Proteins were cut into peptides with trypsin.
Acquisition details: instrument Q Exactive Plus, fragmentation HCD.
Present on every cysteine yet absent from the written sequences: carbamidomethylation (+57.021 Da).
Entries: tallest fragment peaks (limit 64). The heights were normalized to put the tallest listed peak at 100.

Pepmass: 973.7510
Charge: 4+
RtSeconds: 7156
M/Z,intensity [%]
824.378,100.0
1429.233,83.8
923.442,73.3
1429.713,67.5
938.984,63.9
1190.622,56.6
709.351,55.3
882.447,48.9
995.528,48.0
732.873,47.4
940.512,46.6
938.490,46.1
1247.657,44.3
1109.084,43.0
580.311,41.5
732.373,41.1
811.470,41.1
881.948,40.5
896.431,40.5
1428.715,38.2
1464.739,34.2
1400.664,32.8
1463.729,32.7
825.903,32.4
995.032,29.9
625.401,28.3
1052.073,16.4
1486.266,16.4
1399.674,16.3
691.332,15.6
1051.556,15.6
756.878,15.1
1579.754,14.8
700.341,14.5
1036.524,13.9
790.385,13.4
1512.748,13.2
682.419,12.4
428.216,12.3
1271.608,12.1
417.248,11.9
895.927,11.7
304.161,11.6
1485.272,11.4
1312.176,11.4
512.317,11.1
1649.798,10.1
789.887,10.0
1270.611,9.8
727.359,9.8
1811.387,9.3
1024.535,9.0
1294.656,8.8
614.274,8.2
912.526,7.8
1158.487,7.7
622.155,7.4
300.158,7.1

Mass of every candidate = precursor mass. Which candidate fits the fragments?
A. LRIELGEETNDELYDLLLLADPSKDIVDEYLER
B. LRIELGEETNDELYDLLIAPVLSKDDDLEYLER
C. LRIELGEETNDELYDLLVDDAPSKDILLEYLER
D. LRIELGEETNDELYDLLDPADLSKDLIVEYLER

Candidate A. A count of matched b and y ions gives 30 for A, 21 for B, 20 for C and 22 for D.

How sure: firm, 99%
Annotated peaks: 824.378: y6, 923.442: y7, 938.984: y16²⁺ isotope, 1190.622: y20²⁺, 709.351: y5, 882.447: y15²⁺ isotope, 995.528: y17²⁺ isotope, 732.873: y12²⁺ isotope, 940.512: b8, 938.490: y16²⁺, 1109.084: y19²⁺, 580.311: y4, 732.373: y12²⁺, 811.470: b7, 881.948: y15²⁺, 1428.715: b25²⁺, 1464.739: y12 isotope, 1463.729: y12, 995.032: y17²⁺, 625.401: b5, 1399.674: b12, 691.332: y5-H2O, 1051.556: y18²⁺, 756.878: b13²⁺, 700.341: b12²⁺, 1036.524: y8, 790.385: y13²⁺ isotope, 1512.748: b13, 682.419: b6, 428.216: int DPSK, 1271.608: b11 isotope, 417.248: y3, 895.927: b15²⁺, 304.161: y2, 1485.272: b26²⁺, 512.317: b4, 1649.798: y14, 789.887: y13²⁺, 1270.611: b11, 1024.535: b9-NH3